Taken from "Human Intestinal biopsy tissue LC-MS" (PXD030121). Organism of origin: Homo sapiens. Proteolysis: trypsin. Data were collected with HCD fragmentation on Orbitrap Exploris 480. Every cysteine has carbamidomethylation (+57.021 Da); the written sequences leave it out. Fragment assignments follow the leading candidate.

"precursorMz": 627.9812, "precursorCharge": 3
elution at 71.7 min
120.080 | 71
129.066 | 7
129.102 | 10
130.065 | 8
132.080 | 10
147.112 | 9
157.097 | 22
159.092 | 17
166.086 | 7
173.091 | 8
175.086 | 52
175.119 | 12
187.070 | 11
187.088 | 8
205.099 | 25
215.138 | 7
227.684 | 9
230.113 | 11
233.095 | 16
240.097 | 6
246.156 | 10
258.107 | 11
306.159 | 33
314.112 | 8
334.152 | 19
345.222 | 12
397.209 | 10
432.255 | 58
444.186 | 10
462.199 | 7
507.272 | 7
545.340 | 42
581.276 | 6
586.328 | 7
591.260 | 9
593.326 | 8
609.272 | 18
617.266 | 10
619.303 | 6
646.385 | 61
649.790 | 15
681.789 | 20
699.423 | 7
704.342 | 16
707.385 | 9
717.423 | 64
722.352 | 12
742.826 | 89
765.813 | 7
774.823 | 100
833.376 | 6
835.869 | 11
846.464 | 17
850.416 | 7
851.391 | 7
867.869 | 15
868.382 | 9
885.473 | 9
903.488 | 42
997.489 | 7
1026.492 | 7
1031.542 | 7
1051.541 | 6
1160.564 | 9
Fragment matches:
120.080: imm. F
173.091: internal AT
175.119: y1
187.070: internal GE
205.099: a2
215.138: internal TL
230.113: internal TQ
233.095: b2
240.097: internal EQ-18
246.156: y2
258.107: internal EQ
345.222: y3
432.255: y4
444.186: b4-18
462.199: b4
507.272: y10-18^2+
545.340: y5
581.276: a5
591.260: b5-18
609.272: b5
646.385: y6
704.342: b6-18
717.423: y7
722.352: b6
833.376: b7-18
846.464: y8
851.391: b7
885.473: y9-18
903.488: y9
1031.542: y10
What it could be:
1. TMTQFLEQGEATLSVAR: 0.99
Mods: none | Elemental formula: C80H132N22O28S | Calculated monoisotopic mass: 1880.9302 Da | Intensity explained: 51% | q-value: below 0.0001 | Order not shown by the fragments: T1-M2, T3-Q4